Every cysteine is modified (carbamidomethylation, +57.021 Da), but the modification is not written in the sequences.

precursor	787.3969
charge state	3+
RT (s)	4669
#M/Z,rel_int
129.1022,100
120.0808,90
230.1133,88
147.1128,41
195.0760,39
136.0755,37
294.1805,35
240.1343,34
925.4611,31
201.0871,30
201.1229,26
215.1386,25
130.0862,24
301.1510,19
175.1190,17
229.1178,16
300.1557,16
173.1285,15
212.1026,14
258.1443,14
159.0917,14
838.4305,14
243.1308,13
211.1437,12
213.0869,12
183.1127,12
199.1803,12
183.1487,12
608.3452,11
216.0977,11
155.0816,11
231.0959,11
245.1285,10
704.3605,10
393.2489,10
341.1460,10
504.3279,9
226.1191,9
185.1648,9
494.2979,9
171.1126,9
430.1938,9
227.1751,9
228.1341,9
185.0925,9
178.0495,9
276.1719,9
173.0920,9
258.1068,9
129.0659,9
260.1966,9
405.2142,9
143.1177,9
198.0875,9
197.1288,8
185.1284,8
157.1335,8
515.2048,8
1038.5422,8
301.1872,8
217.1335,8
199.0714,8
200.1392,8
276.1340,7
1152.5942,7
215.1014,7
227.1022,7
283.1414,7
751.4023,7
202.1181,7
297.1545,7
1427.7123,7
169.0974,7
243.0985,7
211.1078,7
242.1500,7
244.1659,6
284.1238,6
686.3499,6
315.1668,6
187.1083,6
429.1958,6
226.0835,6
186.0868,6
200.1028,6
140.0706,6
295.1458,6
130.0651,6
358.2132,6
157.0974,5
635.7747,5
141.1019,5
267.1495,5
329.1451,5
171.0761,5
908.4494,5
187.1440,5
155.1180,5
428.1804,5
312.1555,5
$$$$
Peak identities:
y1 147.1128
y2 294.1805
y3 393.2489
y3^2+ 197.1288
y4 494.2979
y5 608.3452
y6 751.4023
y7 838.4305
y8 925.4611
y9 1038.5422
y10 1152.5942
y12 1427.7123
b2 230.1133
b3 301.1510
b4 430.1938
y1-18 129.1022
y1-17 130.0862
y2-18 276.1719
b2-18 212.1026
b2-17 213.0869
b3-18 283.1414
b3-17 284.1238
a2 202.1181
internal NLS-18 297.1545
internal AEV 300.1557
internal NLS 315.1668
internal QAE 329.1451
internal EKF 405.2142
internal AEVE 429.1958
Imm-F 120.0808
Proposed sequence: TQAEVEKFFQNLSSE[+14.0157]NTVFK [0.90]
Modifications: methylation on E15; Theoretical neutral mass: 2359.1696 Da; Precursor mass error: -0.3 ppm; Intensity explained: 46%; Cleavages seen: 14 of 19; From protein: Glycine cleavage system P protein, subunit 1 (gcvP1, Q73M84); Protein's organism: Treponema denticola; Observed mass: 2359.169 Da; Order taken from the database: T1-Q2, V5-F8, F9-Q10

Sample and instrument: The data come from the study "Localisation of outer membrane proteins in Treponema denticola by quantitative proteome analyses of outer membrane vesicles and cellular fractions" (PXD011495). The sample is from Treponema denticola ATCC 35405. Conditions of this sample: strain: ATCC 35405. Protein digestion was performed with trypsin. Note that the instrument was Q Exactive.